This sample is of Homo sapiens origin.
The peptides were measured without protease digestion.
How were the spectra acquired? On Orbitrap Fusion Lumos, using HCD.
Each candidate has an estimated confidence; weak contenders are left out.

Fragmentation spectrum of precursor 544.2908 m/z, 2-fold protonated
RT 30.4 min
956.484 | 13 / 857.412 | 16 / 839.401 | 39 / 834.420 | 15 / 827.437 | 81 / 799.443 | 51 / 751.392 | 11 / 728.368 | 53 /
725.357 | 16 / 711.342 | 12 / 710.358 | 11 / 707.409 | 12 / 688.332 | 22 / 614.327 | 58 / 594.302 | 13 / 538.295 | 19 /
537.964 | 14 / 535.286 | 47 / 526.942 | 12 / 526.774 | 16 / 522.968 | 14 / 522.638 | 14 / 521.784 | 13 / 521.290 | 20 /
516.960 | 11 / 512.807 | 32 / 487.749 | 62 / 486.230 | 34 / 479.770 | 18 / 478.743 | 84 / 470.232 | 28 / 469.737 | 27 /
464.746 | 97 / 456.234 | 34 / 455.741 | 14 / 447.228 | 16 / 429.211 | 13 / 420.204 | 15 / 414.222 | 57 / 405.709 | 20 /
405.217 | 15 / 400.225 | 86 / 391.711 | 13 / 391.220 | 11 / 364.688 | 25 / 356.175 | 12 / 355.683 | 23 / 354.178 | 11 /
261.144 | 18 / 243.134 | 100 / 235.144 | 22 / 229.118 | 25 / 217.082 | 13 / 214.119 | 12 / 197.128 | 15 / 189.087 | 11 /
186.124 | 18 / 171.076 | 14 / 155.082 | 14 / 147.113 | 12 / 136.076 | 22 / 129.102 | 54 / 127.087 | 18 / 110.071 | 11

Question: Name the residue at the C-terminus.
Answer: It is leucine or isoleucine (L/I).

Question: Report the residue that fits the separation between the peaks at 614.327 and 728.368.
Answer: The two peaks differ by 114.041; this matches asparagine (N), residue mass 114.043.

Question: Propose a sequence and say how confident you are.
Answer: ERAEKNVEL
ID confidence: near certain

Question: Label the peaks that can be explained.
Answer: 186.124 is int NV-CO, 214.119 is int NV, 229.118 is int VE, 243.134 is y2-H2O+, 261.144 is y2+, 355.683 is b6-H2O++, 356.175 is b6-NH3++, 364.688 is b6++, 405.217 is b7-H2O++, 405.709 is b7-NH3++, 414.222 is b7++, 469.737 is b8-H2O++, 470.232 is b8-NH3++, 478.743 is b8++, 479.770 is y8++, 486.230 is b4+, 535.286 is precursor-H2O++, 614.327 is b5+, 710.358 is b6-H2O+, 711.342 is b6-NH3+, 728.368 is b6+, 799.443 is a7+, 827.437 is b7+, 956.484 is b8+

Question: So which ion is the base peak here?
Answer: m/z 243.134: y2-H2O+, the last 2 residues (EL), charge 1+ after loss of water.

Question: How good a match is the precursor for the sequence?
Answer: The theoretical m/z is 544.2907, which gives an error of +0.1 ppm.

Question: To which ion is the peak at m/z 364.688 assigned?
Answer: m/z 364.688 is labelled b6++, which refers to the first 6 residues (ERAEKN), charge 2+.

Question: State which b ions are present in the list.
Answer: b4, b5, b6, b7 and b8.